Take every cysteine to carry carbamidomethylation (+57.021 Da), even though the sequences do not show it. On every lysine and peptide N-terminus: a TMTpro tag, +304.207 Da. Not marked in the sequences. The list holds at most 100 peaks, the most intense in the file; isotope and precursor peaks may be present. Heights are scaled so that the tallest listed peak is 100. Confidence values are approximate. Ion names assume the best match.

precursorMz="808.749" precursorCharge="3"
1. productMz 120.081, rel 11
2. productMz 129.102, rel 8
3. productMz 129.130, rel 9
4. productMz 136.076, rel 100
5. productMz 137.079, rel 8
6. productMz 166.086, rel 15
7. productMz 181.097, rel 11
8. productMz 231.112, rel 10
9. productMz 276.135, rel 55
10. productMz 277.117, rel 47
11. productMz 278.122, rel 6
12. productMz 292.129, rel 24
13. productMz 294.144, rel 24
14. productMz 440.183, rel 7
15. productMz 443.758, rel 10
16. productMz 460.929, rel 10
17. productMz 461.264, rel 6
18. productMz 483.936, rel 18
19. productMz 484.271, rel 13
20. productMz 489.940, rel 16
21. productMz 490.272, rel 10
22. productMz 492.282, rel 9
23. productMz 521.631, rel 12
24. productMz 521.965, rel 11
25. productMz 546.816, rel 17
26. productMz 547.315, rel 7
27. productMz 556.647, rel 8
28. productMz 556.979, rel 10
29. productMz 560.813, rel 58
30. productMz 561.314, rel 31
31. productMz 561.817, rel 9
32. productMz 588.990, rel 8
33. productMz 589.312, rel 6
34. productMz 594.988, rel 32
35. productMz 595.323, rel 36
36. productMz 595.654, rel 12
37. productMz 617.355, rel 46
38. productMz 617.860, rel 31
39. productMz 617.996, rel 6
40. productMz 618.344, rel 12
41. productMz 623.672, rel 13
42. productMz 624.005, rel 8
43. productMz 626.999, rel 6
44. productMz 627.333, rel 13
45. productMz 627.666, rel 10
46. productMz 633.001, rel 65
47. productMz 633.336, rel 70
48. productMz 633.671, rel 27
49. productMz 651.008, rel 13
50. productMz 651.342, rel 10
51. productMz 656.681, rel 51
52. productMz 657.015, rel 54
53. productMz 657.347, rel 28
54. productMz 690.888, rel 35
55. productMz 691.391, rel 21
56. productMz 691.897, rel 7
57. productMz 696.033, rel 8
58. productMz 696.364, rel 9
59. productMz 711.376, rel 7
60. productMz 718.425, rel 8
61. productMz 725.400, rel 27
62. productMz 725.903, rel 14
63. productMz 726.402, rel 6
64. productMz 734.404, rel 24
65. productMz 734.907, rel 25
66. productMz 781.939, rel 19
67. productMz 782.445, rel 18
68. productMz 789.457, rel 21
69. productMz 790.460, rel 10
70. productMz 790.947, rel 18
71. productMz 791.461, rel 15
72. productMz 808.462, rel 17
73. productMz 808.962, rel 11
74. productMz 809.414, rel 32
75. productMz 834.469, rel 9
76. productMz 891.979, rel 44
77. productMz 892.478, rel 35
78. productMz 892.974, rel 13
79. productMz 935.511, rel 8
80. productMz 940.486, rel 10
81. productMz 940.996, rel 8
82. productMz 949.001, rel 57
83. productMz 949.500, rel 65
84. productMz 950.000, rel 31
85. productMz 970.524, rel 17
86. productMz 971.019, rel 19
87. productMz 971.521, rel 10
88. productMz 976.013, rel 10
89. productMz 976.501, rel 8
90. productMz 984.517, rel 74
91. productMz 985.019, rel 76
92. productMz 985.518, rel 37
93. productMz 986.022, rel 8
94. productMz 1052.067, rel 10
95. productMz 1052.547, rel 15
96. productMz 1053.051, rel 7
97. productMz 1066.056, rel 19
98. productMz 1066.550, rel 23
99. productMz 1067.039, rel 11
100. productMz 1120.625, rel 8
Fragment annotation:
immonium Y: 136.076
b15^2 13C: 985.019
b15^2: 984.517
b14^2 13C: 949.500
b7^2: 560.813
b14^2: 949.001
y2-H2O: 276.135
y2-NH3: 277.117
b8^2: 617.355
b13^2: 891.979
b15^2 13C2: 985.518
b13^2 13C: 892.478
b9^2: 690.888
b7^2 13C: 561.314
b14^2 13C2: 950.000
b8^2 13C: 617.860
b10-H2O^2: 725.400
b10^2 13C: 734.907
y2: 294.144
b10^2: 734.404
int(YQ): 292.129
b16^2 13C: 1066.550
b4: 789.457
b9^2 13C: 691.391
b16^2: 1066.056
b11-H2O^2: 781.939
b11^2: 790.947
b11-H2O^2 13C: 782.445
b11^2 13C: 791.461
y1: 166.086
b10-H2O^2 13C: 725.903
b13^2 13C2: 892.974
immonium F: 120.081
b16^2 13C2: 1067.039
b14-NH3^2: 940.486
b4 13C: 790.460
b15-NH3^2: 976.013
b5^2: 443.758
b6^2: 492.282
reporter ion: 129.130
b7^2 13C2: 561.817
b12^2: 834.469
immonium Y 13C: 137.079
b15^2 13C3: 986.022
b14-NH3^2 13C: 940.996
b15-NH3^2 13C: 976.501
b3: 718.425
b7: 1120.625
y3-NH3: 440.183
b9^2 13C2: 691.897
y2-NH3 13C: 278.122
b10-H2O^2 13C2: 726.402
Candidate peptides: {"RQEAPPHIFSISDNAYQF": "near certain"}
Molecular formula: C104[13C]7H163N27[15N]2O32; Calculated monoisotopic mass: 2423.2194 Da; Observed mass: 2423.225 Da; Specificity: one end was not made by the enzyme; Residues the ladder does not order: R1-E3

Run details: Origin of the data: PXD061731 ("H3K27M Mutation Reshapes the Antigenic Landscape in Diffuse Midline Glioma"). The material is from Homo sapiens. The sample: strain: BT245; material: cells; genotype: H3K27M mutant (parental); health: diffuse midline glioma, H3K27-altered; treatment: untreated; medium: tumour stem medium; extract: HLA class I immunoprecipitation (W6/32). Enzyme used for proteolysis: trypsin. Fragmentation: HCD; instrument: Orbitrap Exploris 480.